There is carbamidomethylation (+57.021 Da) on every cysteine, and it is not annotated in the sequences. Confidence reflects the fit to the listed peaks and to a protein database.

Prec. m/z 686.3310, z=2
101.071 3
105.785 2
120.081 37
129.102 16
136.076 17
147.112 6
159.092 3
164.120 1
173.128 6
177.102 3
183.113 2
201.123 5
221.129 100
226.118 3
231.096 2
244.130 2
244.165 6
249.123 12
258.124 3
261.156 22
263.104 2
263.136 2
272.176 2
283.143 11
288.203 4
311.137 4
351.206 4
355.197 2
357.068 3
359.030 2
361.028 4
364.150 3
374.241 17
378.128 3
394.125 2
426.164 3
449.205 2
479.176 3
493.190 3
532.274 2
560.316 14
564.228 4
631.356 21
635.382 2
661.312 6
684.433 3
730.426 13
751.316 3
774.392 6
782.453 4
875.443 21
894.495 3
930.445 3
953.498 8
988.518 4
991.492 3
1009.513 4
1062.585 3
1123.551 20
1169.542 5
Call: TFDDYVAWINK - 99%
Mods: none
Molecular formula: C65H90N14O19
Monoisotopic mass: 1370.6507 Da
Mass error: -2.3 ppm
Explained intensity: 68%
Bonds covered: 9 of 10
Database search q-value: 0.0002
Organism: Drosophila melanogaster
Neutral mass: 1370.647 Da
Order taken from the database: T1-F2
Labelled peaks:
101.071 3 none
105.785 2 none
120.081 37 immonium F
129.102 16 y1-H2O
136.076 17 immonium Y
147.112 6 y1
159.092 3 immonium W
164.120 1 none
173.128 6 none
177.102 3 none
183.113 2 none
201.123 5 none
221.129 100 a2
226.118 3 none
231.096 2 none
244.130 2 y2-NH3
244.165 6 none
249.123 12 b2
258.124 3 int(AW)
261.156 22 y2
263.104 2 int(FD)
263.136 2 int(YV)
272.176 2 none
283.143 11 none
288.203 4 none
311.137 4 none
351.206 4 none
355.197 2 none
357.068 3 none
359.030 2 none
361.028 4 none
364.150 3 b3
374.241 17 y3
378.128 3 int(FDD)
394.125 2 int(DDY)
426.164 3 none
449.205 2 int(DYVA)
479.176 3 b4
493.190 3 int(DDYV)
532.274 2 none
560.316 14 y4
564.228 4 none
631.356 21 y5
635.382 2 none
661.312 6 none
684.433 3 none
730.426 13 y6
751.316 3 none
774.392 6 none
782.453 4 none
875.443 21 none
894.495 3 none
930.445 3 none
953.498 8 none
988.518 4 none
991.492 3 y8-NH3
1009.513 4 none
1062.585 3 none
1123.551 20 y9
1169.542 5 none

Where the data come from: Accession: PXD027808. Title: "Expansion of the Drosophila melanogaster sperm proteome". Sample organism: Drosophila melanogaster. The sample: strain: w1118; material: sperm from seminal vesicles; time: 7 days old; medium: cornmeal medium. Peptides were generated by digestion with trypsin. The mass spectrometer used for acquisition was Q Exactive.